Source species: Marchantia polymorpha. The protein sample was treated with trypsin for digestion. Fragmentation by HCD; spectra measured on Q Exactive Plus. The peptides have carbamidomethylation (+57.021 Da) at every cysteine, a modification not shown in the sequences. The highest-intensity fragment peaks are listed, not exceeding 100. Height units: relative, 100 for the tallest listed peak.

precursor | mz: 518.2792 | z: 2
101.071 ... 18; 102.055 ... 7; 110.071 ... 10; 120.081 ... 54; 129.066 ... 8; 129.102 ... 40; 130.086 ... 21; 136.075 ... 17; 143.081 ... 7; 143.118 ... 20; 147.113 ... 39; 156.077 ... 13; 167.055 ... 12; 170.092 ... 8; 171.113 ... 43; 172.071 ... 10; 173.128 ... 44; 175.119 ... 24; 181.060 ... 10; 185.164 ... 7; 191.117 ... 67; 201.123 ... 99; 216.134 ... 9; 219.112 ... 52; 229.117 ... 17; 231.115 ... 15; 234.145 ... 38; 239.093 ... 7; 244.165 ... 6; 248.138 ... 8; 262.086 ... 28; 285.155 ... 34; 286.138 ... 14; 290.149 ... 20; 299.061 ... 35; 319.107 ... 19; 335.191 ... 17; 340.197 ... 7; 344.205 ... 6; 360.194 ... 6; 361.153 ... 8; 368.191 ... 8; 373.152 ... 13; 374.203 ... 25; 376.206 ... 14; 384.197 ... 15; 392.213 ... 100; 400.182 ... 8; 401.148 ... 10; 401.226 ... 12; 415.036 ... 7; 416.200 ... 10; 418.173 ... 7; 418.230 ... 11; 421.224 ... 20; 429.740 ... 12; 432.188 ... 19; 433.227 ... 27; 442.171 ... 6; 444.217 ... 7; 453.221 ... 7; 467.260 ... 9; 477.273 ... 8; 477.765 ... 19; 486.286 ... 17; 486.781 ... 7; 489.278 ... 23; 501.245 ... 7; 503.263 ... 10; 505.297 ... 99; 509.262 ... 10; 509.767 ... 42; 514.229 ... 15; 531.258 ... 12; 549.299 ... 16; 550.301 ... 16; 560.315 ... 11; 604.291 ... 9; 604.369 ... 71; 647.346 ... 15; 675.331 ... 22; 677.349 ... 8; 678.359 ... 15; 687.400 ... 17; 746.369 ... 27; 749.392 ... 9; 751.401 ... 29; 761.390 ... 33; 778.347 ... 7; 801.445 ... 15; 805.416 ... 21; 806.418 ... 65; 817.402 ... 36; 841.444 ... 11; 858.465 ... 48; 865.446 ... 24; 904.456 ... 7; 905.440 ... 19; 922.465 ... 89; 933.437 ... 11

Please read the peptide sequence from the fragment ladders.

The precursor, m/z 518.2792 with charge state 2+, has neutral mass 1034.544 Da.

Here is the y series, read from the C-terminus and starting from water plus a proton (19.018):
y1 147.113: +128.095 = K
y2 234.145: +87.032 = S
y3 335.191: +101.046 = T
y4 392.213: +57.022 = G
y5 505.297: +113.084 = L/I
y6 604.369: +99.072 = V
y7 751.401: +147.032 = M(+15.99)
y8 865.446: +114.045 = N
y9 922.465: +57.019 = G
Remaining mass between the last y ion and MH+: 113.09 = L/I

b fragments, read from the N-terminus, starting with one proton (1.007):
b2 171.113: +170.106 = a gap that fits A + V, or G + L/I (order open)
b3 285.155: +114.042 = N
b4 432.188: +147.033 = M(+15.99)
b5 531.258: +99.070 = V

Peptide: LGNM[+15.9949]VLGTSK | calculated mass: 1034.543 Da. The mass differences alone cannot distinguish L from I.

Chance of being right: 99%
Peak identities: 129.102 y1-H2O, 130.086 y1-NH3, 143.118 a2, 147.113 y1, 171.113 b2, 216.134 y2-H2O, 234.145 y2, 285.155 b3, 319.107 internal GNM[+15.9949], 335.191 y3, 344.205 y7-CH4SO 2+, 360.194 internal M[+15.9949]VL, 361.153 internal NM[+15.9949]V, 368.191 b4-CH4SO, 374.203 y4-H2O, 376.206 y7 2+, 392.213 y4, 401.226 y8-CH4SO 2+, 418.173 internal GNM[+15.9949]V, 432.188 b4, 433.227 y8 2+, 453.221 y9-NH3 2+, 467.260 b5-CH4SO, 503.263 a5, 505.297 y5, 509.767 precursor-NH3 2+, 514.229 b5-NH3, 531.258 b5, 604.369 y6, 687.400 y7-CH4SO, 751.401 y7, 801.445 y8-CH4SO, 858.465 y9-CH4SO, 865.446 y8, 904.456 y9-H2O, 905.440 y9-NH3, 922.465 y9